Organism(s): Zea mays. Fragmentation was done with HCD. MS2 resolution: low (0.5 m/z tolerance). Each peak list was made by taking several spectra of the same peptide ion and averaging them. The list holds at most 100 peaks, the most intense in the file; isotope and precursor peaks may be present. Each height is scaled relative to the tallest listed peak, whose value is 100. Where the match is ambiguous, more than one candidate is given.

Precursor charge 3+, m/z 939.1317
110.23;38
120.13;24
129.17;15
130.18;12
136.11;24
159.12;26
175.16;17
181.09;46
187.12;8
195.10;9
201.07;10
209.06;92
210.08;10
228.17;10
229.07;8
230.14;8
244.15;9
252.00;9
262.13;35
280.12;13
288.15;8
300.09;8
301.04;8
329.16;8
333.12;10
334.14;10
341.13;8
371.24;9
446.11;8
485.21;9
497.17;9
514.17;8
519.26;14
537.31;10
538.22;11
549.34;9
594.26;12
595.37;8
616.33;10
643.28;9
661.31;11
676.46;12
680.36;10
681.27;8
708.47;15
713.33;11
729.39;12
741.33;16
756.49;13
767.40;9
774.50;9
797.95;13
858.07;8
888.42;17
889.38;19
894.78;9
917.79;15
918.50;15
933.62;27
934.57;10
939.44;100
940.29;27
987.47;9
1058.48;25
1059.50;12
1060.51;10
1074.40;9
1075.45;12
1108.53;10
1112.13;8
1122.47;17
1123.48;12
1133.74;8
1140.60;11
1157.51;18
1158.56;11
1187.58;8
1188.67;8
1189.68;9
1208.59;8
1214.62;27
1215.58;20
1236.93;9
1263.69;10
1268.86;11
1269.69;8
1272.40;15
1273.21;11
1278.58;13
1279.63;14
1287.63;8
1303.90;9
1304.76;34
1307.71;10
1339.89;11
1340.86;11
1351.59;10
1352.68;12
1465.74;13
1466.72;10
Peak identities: y1 +R 175.16 | y2 +L 288.15 | y5 +GGM(ox) 549.34 | y6 +M 680.36 | y10 1122.47 | y12 +GV 1278.58 | y13^2 +H 708.47 | y21^2 1189.68 | y23^2 +GT 1268.86 | y25^2 +AA 1339.89 | b2 +HA 209.06 | b3 +A 280.12 | b6 +GTV 537.31 | b7 +G 594.26 | b8 +F 741.33 | b8^2 371.24 | b9 +F 888.42 | b10 +W 1074.40 | b11 +L 1187.58 | b15^2 797.95 | b3-H2O 262.13 | b6-H2O 519.26 | a2 181.09 | y14-H2O^2 or b21^3 756.49 | imm(H) 110.23 | imm(F) 120.13 | imm(W) 159.12 | y10 isotope 1123.48
Proposed peptide: HAAGTVGFFWLVNHGVAEELMGGM(ox)LR, 80%; alternatively HAAGTVGFFWLVNHGVAEELM(ox)GGMLR, 20%
Too few site-determining ions to place the modification firmly.
From protein: DIBOA-glucoside dioxygenase BX6 (BX6, Q84TC2)
Protein's organism: Zea mays